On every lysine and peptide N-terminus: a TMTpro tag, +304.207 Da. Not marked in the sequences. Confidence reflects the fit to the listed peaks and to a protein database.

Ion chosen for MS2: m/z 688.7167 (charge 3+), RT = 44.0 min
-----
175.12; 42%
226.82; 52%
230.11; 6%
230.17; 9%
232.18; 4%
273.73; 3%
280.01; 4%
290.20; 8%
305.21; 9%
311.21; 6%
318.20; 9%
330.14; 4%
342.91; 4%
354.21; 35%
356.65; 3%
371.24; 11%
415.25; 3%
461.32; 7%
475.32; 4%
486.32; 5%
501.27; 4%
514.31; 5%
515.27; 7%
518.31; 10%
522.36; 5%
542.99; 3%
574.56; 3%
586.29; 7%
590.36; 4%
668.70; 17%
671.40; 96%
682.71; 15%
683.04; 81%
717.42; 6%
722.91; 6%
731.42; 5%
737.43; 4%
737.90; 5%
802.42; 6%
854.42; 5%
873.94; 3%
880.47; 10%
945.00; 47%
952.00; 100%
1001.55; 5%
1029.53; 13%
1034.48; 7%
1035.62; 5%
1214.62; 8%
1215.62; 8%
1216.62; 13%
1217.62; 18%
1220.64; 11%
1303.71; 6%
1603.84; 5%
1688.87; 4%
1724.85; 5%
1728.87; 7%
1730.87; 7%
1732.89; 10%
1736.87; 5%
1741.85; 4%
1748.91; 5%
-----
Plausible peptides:
1. REFYEKPTTER: confident
Theoretical neutral mass: 2063.1297 Da
Mass error: -0.7 ppm
Share of listed intensity explained: 28%
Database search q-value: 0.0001
Observed mass: 2063.128 Da
Order not fixed by the main ion series: Y4-E5, P7-E10
Peak labels:
-----
175.12; 42% (y(1))
226.82; 52% (none)
230.11; 6% (none)
230.17; 9% (none)
232.18; 4% (none)
273.73; 3% (none)
280.01; 4% (none)
290.20; 8% (none)
305.21; 9% (whole tag)
311.21; 6% (none)
318.20; 9% (none)
330.14; 4% (none)
342.91; 4% (none)
354.21; 35% (none)
356.65; 3% (none)
371.24; 11% (none)
415.25; 3% (none)
461.32; 7% (b(1))
475.32; 4% (none)
486.32; 5% (none)
501.27; 4% (none)
514.31; 5% (none)
515.27; 7% (b(5)++)
518.31; 10% (y(6)++)
522.36; 5% (none)
542.99; 3% (none)
574.56; 3% (none)
586.29; 7% (y(5)-NH3)
590.36; 4% (b(2))
668.70; 17% (none)
671.40; 96% (none)
682.71; 15% (prec-H2O+++)
683.04; 81% (prec-NH3+++)
717.42; 6% (none)
722.91; 6% (b(6)-NH3++)
731.42; 5% (b(6)++)
737.43; 4% (b(3))
737.90; 5% (y(9)++)
802.42; 6% (y(10)++)
854.42; 5% (none)
873.94; 3% (none)
880.47; 10% (none)
945.00; 47% (none)
952.00; 100% (none)
1001.55; 5% (none)
1029.53; 13% (b(5))
1034.48; 7% (none)
1035.62; 5% (y(6))
1214.62; 8% (none)
1215.62; 8% (none)
1216.62; 13% (none)
1217.62; 18% (none)
1220.64; 11% (none)
1303.71; 6% (none)
1603.84; 5% (y(10))
1688.87; 4% (none)
1724.85; 5% (none)
1728.87; 7% (none)
1730.87; 7% (none)
1732.89; 10% (none)
1736.87; 5% (none)
1741.85; 4% (none)
1748.91; 5% (none)
-----

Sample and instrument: The digesting enzyme was trypsin. Instrument of acquisition: Orbitrap Fusion Lumos.